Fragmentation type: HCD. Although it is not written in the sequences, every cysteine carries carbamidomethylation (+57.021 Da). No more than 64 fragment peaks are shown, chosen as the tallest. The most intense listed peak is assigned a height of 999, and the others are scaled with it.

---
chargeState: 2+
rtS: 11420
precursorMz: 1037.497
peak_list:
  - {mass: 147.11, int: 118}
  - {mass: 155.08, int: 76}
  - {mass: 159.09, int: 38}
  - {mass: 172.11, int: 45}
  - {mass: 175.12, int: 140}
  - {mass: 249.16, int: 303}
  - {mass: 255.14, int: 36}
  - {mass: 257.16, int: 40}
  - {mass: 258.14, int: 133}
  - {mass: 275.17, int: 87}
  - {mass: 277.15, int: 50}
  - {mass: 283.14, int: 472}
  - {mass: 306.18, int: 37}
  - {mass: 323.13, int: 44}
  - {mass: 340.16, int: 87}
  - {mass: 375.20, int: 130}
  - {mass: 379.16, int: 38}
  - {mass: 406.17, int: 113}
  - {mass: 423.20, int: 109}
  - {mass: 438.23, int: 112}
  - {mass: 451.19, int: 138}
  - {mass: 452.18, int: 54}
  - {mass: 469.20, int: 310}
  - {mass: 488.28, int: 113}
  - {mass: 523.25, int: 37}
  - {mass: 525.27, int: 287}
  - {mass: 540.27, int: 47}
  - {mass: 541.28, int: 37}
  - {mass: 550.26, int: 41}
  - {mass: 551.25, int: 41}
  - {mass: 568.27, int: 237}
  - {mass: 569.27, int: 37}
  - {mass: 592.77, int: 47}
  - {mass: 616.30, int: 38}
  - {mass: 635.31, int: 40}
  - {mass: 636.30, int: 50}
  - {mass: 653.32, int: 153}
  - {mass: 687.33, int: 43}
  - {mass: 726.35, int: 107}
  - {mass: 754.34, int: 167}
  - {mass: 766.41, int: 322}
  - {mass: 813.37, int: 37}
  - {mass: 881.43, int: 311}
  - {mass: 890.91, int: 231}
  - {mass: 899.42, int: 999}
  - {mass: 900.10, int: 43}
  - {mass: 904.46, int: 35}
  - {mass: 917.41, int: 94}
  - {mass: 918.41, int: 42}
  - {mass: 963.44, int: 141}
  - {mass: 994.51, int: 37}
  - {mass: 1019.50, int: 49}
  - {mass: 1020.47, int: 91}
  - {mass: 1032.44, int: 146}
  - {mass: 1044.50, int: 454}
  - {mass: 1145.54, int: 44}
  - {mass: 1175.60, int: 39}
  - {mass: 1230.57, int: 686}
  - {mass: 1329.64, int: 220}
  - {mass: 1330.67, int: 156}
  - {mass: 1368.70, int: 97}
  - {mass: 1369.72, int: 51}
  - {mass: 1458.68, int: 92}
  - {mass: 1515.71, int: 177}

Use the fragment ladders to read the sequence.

The precursor ion (m/z 1037.497, charge 2+) has a neutral mass of 2072.979 Da.

y ions read from the C-terminal end; the starting point is water plus a proton (19.018):
y1 147.11: +128.09 = K
y2 275.17: +128.06 = Q
y3 438.23: +163.06 = Y
y4 525.27: +87.04 = S
y5 653.32: +128.05 = Q
y6 766.41: +113.09 = L/I
y7 881.43: +115.02 = D
y8 1044.50: +163.07 = Y
y9 1230.57: +186.07 = W
y10 1329.64: +99.07 = V
y11 1458.68: +129.04 = E
y12 1515.71: +57.03 = G
Between the last y ion and the whole peptide (MH+): 558.28 = a gap that this step does not resolve

b fragments, read from the N-terminus, starting with one proton (1.007):
b2 277.15: +276.14 = maybe L/I + Y; order not shown
b? 616.30: +339.15 = a gap that this step does not resolve

Joining the ladders at b 277.15 and y 1515.71: 282.13 = a gap that this step does not resolve

Putting the steps together: <276.14><282.13>GEVWYDLQSYQK. This is not a full sequence. Mass does not tell L from I, so L stands for either.

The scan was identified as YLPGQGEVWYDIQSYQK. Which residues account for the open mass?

YL weighs 276.147, for the gap of 276.14.
PGQ weighs 282.133, for the gap of 282.13.
Total: 2072.984 Da calculated, 2072.979 Da from the precursor.

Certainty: 99%
Peak assignments: y1 = 147.11, y2 = 275.17, y3 = 438.23, y4 = 525.27, y5 = 653.32, y6 = 766.41, y7 = 881.43, y8 = 1044.50, y9 = 1230.57, y10 = 1329.64, y11 = 1458.68, y12 = 1515.71, y15^2 = 899.42, b2 = 277.15, b6 = 616.30, y2-18 = 257.16, y2-17 = 258.14, y5-18 = 635.31, y5-17 = 636.30, y13-18^2 = 813.37, y15-17^2 = 890.91, b5-18 = 541.28, a2 = 249.16, PG internal = 155.08, PGQ internal = 283.14, PGQG internal = 340.16, PGQGE internal = 469.20, PGQGEV internal = 568.27, imm(W) = 159.09